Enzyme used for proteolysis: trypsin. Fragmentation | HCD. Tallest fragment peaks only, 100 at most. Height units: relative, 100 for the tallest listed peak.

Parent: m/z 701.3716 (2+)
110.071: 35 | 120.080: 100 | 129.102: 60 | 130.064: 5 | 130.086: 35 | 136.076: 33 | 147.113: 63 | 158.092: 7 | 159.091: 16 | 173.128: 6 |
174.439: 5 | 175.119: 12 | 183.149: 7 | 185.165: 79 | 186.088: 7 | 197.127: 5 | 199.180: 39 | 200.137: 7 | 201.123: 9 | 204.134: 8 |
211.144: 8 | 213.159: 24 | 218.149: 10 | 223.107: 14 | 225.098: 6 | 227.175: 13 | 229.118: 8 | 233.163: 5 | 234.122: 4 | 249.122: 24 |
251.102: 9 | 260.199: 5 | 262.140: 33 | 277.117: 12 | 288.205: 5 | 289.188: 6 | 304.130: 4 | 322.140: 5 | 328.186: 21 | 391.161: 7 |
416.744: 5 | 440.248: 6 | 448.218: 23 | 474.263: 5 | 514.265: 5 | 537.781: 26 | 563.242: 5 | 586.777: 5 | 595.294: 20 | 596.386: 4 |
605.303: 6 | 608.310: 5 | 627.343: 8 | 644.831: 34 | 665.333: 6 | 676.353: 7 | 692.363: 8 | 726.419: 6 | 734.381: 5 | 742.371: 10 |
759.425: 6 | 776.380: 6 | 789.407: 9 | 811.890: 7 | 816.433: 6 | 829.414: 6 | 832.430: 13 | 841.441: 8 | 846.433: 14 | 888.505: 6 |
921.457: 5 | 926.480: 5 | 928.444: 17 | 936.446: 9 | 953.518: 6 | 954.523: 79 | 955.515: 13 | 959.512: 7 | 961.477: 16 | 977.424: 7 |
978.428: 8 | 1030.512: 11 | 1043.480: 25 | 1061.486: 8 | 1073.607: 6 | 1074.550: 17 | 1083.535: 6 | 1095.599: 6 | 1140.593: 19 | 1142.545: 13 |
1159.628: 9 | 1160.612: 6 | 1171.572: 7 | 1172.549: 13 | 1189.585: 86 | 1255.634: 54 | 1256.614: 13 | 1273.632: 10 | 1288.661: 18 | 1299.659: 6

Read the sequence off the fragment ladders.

The precursor at m/z 701.3716 with charge 2+ has a neutral mass of 1400.729 Da.

y ladder as read from the C-terminus, with water plus a proton (19.018) as the base:
y1 147.113: +128.095 = K
y2 262.140: +115.027 = D
y3 448.218: +186.078 = W
y4 563.242: +115.024 = D
y6 832.430: +269.188 = perhaps L/I + R (order unknown)
y7 961.477: +129.047 = E
y8 1074.550: +113.073 = L/I
y9 1189.585: +115.035 = D
y10 1288.661: +99.076 = V
Intact peptide (MH+) less the final y ion: 113.07 = L/I

The b series goes from the N-terminus, and its starting value is a proton (1.007):
b2 213.159: +212.152 = perhaps L/I + V (order unknown)
b3 328.186: +115.027 = D
b? 726.419: +398.233 = a stretch of undetermined residues
b? 954.523: +228.104 = perhaps D + L/I, or E + V, or M + P, or N + N (order unknown)
b? 1140.593: +186.070 = W
b? 1255.634: +115.041 = D
MH+ minus water minus the last b ion: 128.09 = K

The complement of y 832.430 lies 156.11 from b 726.419: R
The complement of y 563.242 lies 113.08 from b 726.419: L/I

The matched peptide is LVDLERLDWDK, calculated mass 1400.730 Da. The masses do not tell L from I, so that choice is not read from the ladders.

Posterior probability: 0.99
Peak labels:
1189.585: y9
185.165: a2
954.523: b8
147.113: y1
129.102: y1-18
1255.634: b10
130.086: y1-17
644.831: y10^2+
262.140: y2
537.781: y8^2+
213.159: b2
448.218: y3
328.186: b3
595.294: y9^2+
1140.593: b9
1288.661: y10
1074.550: y8
159.091: imm W
961.477: y7
1172.549: y9-17
832.430: y6
201.123: internal DL-28
692.363: precursor-18^2+
229.118: internal DL
1171.572: y9-18
726.419: b6
586.777: y9-17^2+
514.265: internal DLER
563.242: y4